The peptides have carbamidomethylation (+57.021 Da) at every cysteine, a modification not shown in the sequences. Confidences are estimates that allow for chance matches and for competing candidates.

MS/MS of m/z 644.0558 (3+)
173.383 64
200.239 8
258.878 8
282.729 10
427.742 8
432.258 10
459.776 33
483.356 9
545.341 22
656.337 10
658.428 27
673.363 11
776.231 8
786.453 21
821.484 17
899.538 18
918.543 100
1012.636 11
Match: AGFIVNALLIPYLLSAVR
Probability correct: 0.90
Modified residues: none; Calculated monoisotopic mass: 1929.1452 Da; Precursor error: +0.2 ppm; Explained intensity: 71%; Source protein: 3-hydroxybutyryl-CoA dehydrogenase (fadB21, A0A0D8FYK9); Protein positions: 186-203; Organism: Ferrimicrobium acidiphilum; Measured neutral mass: 1929.146 Da
Identified fragments: y4 (432.258) | y5 +L (545.341) | y6 +L (658.428) | y7 +Y (821.484) | y8 +P (918.543) | y8^2 (459.776) | b7 (673.363) | b8 +L (786.453) | b9 +L (899.538) | b10 +I (1012.636) | b7-NH3 (656.337)

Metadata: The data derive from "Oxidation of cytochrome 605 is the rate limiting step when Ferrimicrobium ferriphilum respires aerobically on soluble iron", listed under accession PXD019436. The biological source of the sample is Ferrimicrobium acidiphilum DSM 19497. Sample details: strain: DSM 19497; material: cells. Cleavage enzyme: trypsin. Acquired on Orbitrap Fusion with HCD.